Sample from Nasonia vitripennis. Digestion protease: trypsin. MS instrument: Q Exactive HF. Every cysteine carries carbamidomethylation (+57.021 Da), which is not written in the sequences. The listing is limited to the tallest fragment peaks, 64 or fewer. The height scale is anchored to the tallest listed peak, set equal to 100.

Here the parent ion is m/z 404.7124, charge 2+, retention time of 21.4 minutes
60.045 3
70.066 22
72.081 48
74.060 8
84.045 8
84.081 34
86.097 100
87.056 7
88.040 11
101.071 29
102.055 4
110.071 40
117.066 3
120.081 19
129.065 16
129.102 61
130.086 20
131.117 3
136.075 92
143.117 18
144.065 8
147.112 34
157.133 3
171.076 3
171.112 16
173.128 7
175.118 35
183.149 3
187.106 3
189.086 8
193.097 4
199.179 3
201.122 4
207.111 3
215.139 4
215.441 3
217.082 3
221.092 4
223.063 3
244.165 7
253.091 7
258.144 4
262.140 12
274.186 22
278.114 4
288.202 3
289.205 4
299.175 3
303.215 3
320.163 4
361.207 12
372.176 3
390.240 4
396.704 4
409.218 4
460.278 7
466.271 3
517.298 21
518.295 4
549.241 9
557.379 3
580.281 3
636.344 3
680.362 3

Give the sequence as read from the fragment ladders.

Precursor at m/z 404.7124 and 2+, hence neutral mass 807.410 Da.

y ladder, starting at 19.018 for water plus a proton, read from the C-terminus:
y1 147.112: +128.094 = K
y2 262.140: +115.028 = D
y3 361.207: +99.067 = V
y4 460.278: +99.071 = V
y5 517.298: +57.020 = G
y6 680.362: +163.064 = Y
Intact peptide (MH+) less the final y ion: 128.06 = possibly Q, or A + G

Result: <128.06>YGVVDK, incomplete where a mass is shown.

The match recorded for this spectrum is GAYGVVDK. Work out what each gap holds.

128.06: GA, 128.059 by calculation
Peptide mass: 807.413 Da (calculated).

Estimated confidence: 99%
Labelled peaks: [(147.112, "y1+"), (262.140, "y2+"), (361.207, "y3+"), (460.278, "y4+"), (517.298, "y5+"), (680.362, "y6+"), (129.065, "b2+"), (129.102, "y1-H2O+"), (130.086, "y1-NH3+"), (101.071, "a2+"), (320.163, "int YGV"), (72.081, "immonium V"), (84.081, "immonium K-NH3"), (88.040, "immonium D"), (136.075, "immonium Y")]